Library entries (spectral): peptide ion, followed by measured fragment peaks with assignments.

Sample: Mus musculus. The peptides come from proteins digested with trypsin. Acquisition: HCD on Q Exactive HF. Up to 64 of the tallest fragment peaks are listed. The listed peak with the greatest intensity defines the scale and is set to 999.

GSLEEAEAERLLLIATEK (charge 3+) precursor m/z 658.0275
102.06 121 immonium E
110.07 155
117.07 100 a(2)
120.08 506
129.10 313 y(1)-H2O
130.09 187 y(1)-NH3
136.08 92
145.06 133 b(2)
147.11 391 y(1)
159.09 154
173.13 147 int(SL-CO)
181.10 140
191.12 94
201.12 87 int(SL)
204.13 232
208.11 90
209.09 155
212.14 75
215.14 191 int(LE-CO)
219.11 83
221.13 79
223.11 108
240.13 481 b(3)-H2O
243.13 245 int(LE)
258.14 214 b(3)
276.15 123 y(2)
351.20 108
359.19 63 y(3)-H2O
377.20 199 y(3)
387.19 69 b(4)
408.22 246
428.66 79
448.24 248 y(4)
550.70 320
561.33 135 y(5)
594.30 364
610.24 79
624.24 81
628.88 176 y(11)^2
674.41 136 y(6)
693.41 233 y(12)^2
707.39 117
728.92 591 y(13)^2
784.44 158 y(14)-H2O^2
793.45 930 y(14)^2
839.96 75 b(16)-H2O^2
848.96 246 b(16)^2
854.46 94
857.97 999 y(15)^2
867.47 60
896.51 61
914.51 195 y(16)^2
996.52 62
997.52 73
1009.61 59
1025.56 60
1070.53 83
1096.60 77
1101.38 163
1138.66 68
1154.62 74
1267.69 93
1268.68 59
1439.78 58
Estimated confidence: secure, 99%

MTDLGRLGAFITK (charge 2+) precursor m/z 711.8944
101.07 136
102.06 134
104.05 137 immonium M
110.07 641
120.08 999 immonium F
129.10 460 y(1)-H2O
130.09 266 y(1)-NH3
136.08 242
141.10 103
144.08 166
147.11 513 y(1)
159.09 69
160.08 87
169.13 162
171.09 75
197.13 110
201.12 59
205.10 125 a(2)
230.15 111 y(2)-H2O
233.10 53 b(2)
244.17 182
248.16 529 y(2)
261.16 70
284.68 53
324.15 56
325.19 102
348.12 82 b(3)
358.21 72
361.24 73 y(3)
362.20 122
437.23 93
491.25 90
517.78 70
535.28 180
538.34 215 y(10)^2
568.35 181
639.39 81
646.37 54 y(12)^2
647.34 190
652.32 109
674.33 77 b(6)
675.33 54
702.89 111 prec-H2O^2
718.37 65
737.41 88
765.41 95
775.40 75
787.37 164
811.40 65
832.42 112
869.48 98
889.44 283
915.47 228 b(9)
959.47 74
962.58 80 y(9)
1034.54 92 a(10)
1062.54 463 b(10)
1064.53 92
1098.46 117
1147.63 311 a(11)
1175.63 307 b(11)
1190.69 77 y(11)
1248.67 70 a(12)
1276.67 122 b(12)
Estimated confidence: secure, 99%

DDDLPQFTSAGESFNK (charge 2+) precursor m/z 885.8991
101.07 15 immonium Q
110.07 35
115.09 56
120.08 68 immonium F
129.10 105 y(1)-H2O
130.09 36 y(1)-NH3
136.08 54
145.84 18
145.95 16
147.11 83 y(1)
198.12 69 int(PQ-CO)
201.12 44
203.07 35 a(2)
215.03 16
215.05 18
226.12 410 int(PQ)
231.06 216 b(2)
244.13 16 y(2)-NH3
244.17 16
256.09 15 int(GES-H2O)
261.16 86 y(2)
274.10 53 int(GES)
277.12 14
328.08 72 b(3)-H2O
346.09 999 b(3)
362.10 15
363.11 36
364.10 49
373.19 95 int(PQF)
408.22 52 y(3)
413.17 16
431.18 72 a(4)
456.23 39
459.17 62 b(4)
474.23 39 int(PQFT)
477.18 17
495.25 113 y(4)
599.28 39 y(11)-H2O^2
614.29 27
624.30 26 y(5)
647.81 46 y(12)-H2O^2
648.30 121 y(12)-NH3^2
656.81 444 y(12)^2
681.32 151 y(6)
713.36 17 y(13)^2
752.36 101 y(7)
786.42 61
814.11 18
818.37 40
839.39 230 y(8)
905.39 25
940.44 325 y(9)
1069.49 33 y(10)-H2O
1070.49 34 y(10)-NH3
1087.51 389 y(10)
1089.50 36
1166.53 19
1198.55 59 y(11)-NH3
1215.58 93 y(11)
1216.56 39
1277.58 17
1294.61 43 y(12)-H2O
1295.60 60 y(12)-NH3
1312.62 672 y(12)
Estimated confidence: secure, 99%